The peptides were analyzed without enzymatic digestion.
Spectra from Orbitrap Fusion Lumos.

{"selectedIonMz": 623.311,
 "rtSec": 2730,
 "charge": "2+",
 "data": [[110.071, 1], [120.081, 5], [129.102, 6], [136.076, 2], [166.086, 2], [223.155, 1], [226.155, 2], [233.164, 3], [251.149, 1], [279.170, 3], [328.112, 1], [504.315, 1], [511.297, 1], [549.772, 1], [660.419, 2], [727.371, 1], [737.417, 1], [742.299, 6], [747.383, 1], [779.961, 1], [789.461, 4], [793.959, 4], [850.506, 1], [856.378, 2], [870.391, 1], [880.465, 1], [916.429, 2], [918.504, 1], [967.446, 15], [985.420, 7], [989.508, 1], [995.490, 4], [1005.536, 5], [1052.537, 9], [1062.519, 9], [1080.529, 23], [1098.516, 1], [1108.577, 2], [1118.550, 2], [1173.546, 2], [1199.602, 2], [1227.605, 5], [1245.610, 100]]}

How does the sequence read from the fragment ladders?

The precursor m/z of 623.311 at charge 2+ translates to a neutral mass of 1244.607 Da.

y-ion ladder, read starting at the C-terminus, from H2O plus a proton (19.018):
y1 166.086: +147.068 = F
y2 279.170: +113.084 = L/I
y4 504.315: +225.145 = possibly K + P
y5 660.419: +156.104 = R
y6 789.461: +129.042 = E
y7 918.504: +129.043 = E
y8 1005.536: +87.032 = S
Mass difference, last y ion to MH+: 240.08 = possibly C + H

Reading from the N-terminal end, the b series starts at a proton (1.007):
b(n) 328.112: +327.105 = a gap of unknown composition
b(n) 742.299: +414.187 = a gap of unknown composition
b(n) 967.446: +225.147 = possibly K + P
b(n) 1080.529: +113.083 = L/I
Difference between MH+ less water and the last b ion: 147.08 = F

What the steps support is {240.08}SEER{225.147}LF; they leave the rest open. Leu and Ile weigh the same, so both are written L.

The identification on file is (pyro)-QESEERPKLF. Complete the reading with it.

240.08 = (pyro)-QE (calculated 240.075)
225.147 = PK (calculated 225.148)
Its calculated mass is 1244.604 Da, and the precursor gives 1244.607.

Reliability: 99%
Annotation: {"120.08": "immonium F", "166.09": "y1", "279.17": "y2", "328.11": "b3", "504.32": "y4", "511.30": "internal-ERPK", "660.42": "y5", "742.30": "b6", "789.46": "y6", "918.50": "y7", "967.45": "b8", "1005.54": "y8", "1052.54": "a9", "1062.52": "b9-18", "1080.53": "b9", "1245.61": "precursor"}